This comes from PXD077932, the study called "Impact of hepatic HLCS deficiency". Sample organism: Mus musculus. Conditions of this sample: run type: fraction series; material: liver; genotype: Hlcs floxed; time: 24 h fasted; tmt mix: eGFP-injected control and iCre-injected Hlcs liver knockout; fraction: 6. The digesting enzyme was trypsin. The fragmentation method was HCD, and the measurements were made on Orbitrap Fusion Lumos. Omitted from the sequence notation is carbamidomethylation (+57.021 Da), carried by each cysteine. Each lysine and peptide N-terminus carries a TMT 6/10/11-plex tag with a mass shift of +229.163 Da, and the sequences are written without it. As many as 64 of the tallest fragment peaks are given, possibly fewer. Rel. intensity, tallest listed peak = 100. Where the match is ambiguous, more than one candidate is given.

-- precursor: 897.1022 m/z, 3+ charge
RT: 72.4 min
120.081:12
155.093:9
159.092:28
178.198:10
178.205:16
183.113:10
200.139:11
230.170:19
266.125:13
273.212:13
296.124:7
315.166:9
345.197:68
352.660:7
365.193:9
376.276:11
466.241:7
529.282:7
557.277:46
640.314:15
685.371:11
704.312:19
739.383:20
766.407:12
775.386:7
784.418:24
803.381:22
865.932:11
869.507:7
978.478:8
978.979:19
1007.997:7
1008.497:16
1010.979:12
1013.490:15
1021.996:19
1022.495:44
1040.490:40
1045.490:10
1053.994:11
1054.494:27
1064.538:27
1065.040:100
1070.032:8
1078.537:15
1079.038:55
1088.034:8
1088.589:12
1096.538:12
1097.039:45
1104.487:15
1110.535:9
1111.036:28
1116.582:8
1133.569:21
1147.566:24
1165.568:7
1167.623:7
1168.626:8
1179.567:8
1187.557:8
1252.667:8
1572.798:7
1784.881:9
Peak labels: 1252.667 is y(11), 345.197 is b(1) +D, 557.277 is b(3) +PD, 704.312 is b(4) +M[+15.9949], 803.381 is b(5) +V, 1104.487 is b(7) +WD, 1053.994 is b(15)++, 1110.535 is b(16)++ +L, 315.166 is y(3)-H2O, 640.314 is b(4)-CH4SO, 739.383 is b(5)-CH4SO, 1040.490 is b(7)-CH4SO, 1187.557 is b(8)-CH4SO, 529.282 is a(3), 775.386 is a(5), 365.193 is internal-HQV, 466.241 is internal-SLHQ, 120.081 is immonium F, 159.092 is immonium W, 230.170 is whole tag, 1054.494 is b(15)++ M+1
Assignment: DPDM[+15.9949]VWDFWSLRPESLHQVS
Conf.: 90%
Next best: -
Molecular formula: C119[13C]4H178N29[15N]O36S | Monoisotopic mass: 2688.2845 Da | Precursor mass error: +0.1 ppm | Intensity explained: 36% | Backbone bonds with an ion: 8 of 19 | Precursor neutral mass: 2688.285 Da | Specificity: one end was not made by the enzyme